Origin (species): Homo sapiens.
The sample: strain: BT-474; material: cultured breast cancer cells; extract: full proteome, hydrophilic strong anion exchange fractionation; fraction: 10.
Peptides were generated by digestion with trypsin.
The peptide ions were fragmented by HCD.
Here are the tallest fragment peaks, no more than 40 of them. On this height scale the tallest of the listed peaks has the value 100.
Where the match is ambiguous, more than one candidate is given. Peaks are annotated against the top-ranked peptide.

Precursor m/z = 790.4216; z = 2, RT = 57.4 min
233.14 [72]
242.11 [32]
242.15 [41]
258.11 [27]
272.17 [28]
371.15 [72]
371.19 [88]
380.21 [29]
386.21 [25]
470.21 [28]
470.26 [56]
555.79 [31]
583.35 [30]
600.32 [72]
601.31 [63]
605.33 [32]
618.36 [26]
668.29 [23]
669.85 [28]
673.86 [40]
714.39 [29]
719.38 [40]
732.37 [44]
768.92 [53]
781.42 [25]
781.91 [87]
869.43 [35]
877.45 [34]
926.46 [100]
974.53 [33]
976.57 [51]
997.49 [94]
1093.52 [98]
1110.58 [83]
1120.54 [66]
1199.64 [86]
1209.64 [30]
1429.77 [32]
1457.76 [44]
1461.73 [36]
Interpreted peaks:
242.15	b2+
371.19	b3+
470.26	b4+
555.79	y10++
583.35	b5+
605.33	y11++
669.85	y12++
719.38	y13++
732.37	y6+
781.42	precursor-H2O++
781.91	precursor-NH3++
869.43	y7+
926.46	y8+
997.49	y9+
1110.58	y10+
1209.64	y11+
Assignment: (+43.01)-VVEVLAGHGHLYSR
Est. probability: 99%
Modified residues: carbamylation on the N-terminus
Elemental formula: C70H110N22O20
Precursor mass error: +1.2 ppm
Matched intensity: 43%
Protein: Fatty acid synthase (FASN, P49327)
Organism: Homo sapiens